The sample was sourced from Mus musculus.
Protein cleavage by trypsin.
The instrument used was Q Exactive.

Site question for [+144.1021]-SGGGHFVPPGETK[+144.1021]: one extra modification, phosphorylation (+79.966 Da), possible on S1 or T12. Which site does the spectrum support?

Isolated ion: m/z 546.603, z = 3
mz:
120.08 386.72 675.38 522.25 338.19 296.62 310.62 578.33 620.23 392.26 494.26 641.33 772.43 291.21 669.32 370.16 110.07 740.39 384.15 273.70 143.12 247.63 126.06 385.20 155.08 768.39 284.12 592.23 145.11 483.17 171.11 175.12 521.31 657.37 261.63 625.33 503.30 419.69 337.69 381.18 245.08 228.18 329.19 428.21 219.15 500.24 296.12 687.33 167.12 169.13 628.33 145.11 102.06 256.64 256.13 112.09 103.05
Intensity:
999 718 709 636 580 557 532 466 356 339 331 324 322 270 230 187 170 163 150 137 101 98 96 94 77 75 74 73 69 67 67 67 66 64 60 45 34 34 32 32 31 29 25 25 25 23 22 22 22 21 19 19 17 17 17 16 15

S1 fits y5²⁺ at 338.19, y6²⁺ at 386.72 and y5 at 675.38; the alternative, T12, fails to. Assigned site S1: [+144.1021]-S[+79.9663]GGGHFVPPGETK[+144.1021].

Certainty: secure, 99%
Explained peaks: imm E (102.06) | imm H (110.07) | imm F (120.08) | tag ion (145.11) | internal PG (155.08) | b5-H3PO4²⁺ (261.63) | internal PGE (284.12) | y1 (291.21) | b5²⁺ (310.62) | y5-H2O²⁺ (329.19) | y5²⁺ (338.19) | internal PPGE (381.18) | b6²⁺ (384.15) | b4-H3PO4 (385.20) | y6²⁺ (386.72) | y2 (392.26) | b4 (483.17) | y3-H2O (503.30) | y3 (521.31) | b5-H3PO4 (522.25) | y4 (578.33) | a5 (592.23) | b5 (620.23) | y5-H2O (657.37) | b6-H3PO4 (669.32) | y5 (675.38) | b7-H3PO4 (768.39) | y6 (772.43)